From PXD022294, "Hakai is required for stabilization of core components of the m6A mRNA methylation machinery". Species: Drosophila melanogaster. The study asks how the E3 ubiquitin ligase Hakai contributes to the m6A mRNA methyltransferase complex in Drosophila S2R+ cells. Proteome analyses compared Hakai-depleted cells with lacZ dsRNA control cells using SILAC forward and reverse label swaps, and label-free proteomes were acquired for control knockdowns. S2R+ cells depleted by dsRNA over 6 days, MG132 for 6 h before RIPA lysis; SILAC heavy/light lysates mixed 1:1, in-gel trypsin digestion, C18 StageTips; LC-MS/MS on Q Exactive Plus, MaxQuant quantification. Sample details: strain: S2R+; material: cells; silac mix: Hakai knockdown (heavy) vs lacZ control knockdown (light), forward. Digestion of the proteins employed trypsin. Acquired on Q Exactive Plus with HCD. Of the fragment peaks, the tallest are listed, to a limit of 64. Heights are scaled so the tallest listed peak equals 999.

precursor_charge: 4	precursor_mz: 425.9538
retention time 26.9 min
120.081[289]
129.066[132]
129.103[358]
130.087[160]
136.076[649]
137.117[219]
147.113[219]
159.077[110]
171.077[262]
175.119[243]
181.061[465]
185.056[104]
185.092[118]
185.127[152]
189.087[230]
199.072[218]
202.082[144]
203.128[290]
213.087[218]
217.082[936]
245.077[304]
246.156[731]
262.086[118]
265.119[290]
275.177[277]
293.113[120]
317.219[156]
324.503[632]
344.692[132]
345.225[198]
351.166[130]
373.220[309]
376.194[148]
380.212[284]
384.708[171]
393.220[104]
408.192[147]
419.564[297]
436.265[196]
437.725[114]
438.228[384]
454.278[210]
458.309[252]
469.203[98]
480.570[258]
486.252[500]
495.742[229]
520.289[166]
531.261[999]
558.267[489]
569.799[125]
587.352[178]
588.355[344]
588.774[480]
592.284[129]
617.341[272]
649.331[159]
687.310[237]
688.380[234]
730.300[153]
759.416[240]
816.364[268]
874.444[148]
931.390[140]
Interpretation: DEQDKNPDAAYHAVK (near certain, 99%)
Molecular formula: C72H109N21O27
Monoisotopic mass: 1699.7802 Da
Peak assignments:
  147.113 y1
  317.219 y3
  454.278 y4
  617.341 y5
  688.380 y6
  344.692 y6^2
  759.416 y7
  380.212 y7^2
  874.444 y8
  437.725 y8^2
  486.252 y9^2
  324.503 y9^3
  245.077 b2
  730.300 b6
  129.103 y1-H2O
  130.087 y1-NH3
  436.265 y4-H2O
  217.082 a2
  136.076 Y immonium